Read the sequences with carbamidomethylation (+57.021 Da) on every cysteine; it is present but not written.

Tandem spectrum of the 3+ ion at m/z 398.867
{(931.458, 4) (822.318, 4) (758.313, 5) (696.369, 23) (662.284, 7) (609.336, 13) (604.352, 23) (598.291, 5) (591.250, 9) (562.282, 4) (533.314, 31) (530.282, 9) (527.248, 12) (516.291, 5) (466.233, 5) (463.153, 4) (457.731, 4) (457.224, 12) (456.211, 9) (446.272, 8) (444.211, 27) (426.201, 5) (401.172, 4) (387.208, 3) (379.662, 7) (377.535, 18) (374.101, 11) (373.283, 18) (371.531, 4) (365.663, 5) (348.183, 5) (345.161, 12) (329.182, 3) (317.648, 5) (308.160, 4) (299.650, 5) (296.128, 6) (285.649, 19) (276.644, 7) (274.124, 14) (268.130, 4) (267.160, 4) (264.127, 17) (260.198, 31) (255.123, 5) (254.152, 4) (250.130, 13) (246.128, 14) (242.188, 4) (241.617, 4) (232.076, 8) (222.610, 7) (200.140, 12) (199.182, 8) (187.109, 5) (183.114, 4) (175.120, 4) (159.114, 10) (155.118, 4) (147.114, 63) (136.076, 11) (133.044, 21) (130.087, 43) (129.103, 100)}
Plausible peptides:
* AKQ[+0.9840]DM[+15.9949]ACLLK - 99%
Mods: deamidation on Q3 and oxidation on M5
Share of listed intensity explained: 65%
Observed mass: 1193.579 Da
Order not shown by the fragments: none
Assignments:
129.103  y1-H2O
130.087  y1-NH3
133.044  imm(C(cam))
147.114  y1
183.114  b2-NH3
200.140  b2
222.610  b4²⁺
242.188  y2-H2O
260.198  y2
267.160  y4²⁺
296.128  b5²⁺
329.182  b3
345.161  internal ACL
373.283  y3
377.535  prec-CH4SO³⁺
387.208  internal CLL
426.201  b4-H2O
444.211  b4
463.153  internal Q[+0.9840]DM[+15.9949]A
516.291  y4-NH3
527.248  b5-CH4SO
530.282  y9-CH4SO²⁺
533.314  y4
562.282  y9²⁺
591.250  b5
598.291  b6-CH4SO
604.352  y5
662.284  b6
758.313  b7-CH4SO
822.318  b7
931.458  y8-CH4SO

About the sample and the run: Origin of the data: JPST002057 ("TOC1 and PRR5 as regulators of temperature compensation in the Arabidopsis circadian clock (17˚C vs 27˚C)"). Source species: Arabidopsis thaliana. The protein sample was treated with trypsin for digestion. How were the spectra acquired? On Orbitrap Exploris 480, using HCD.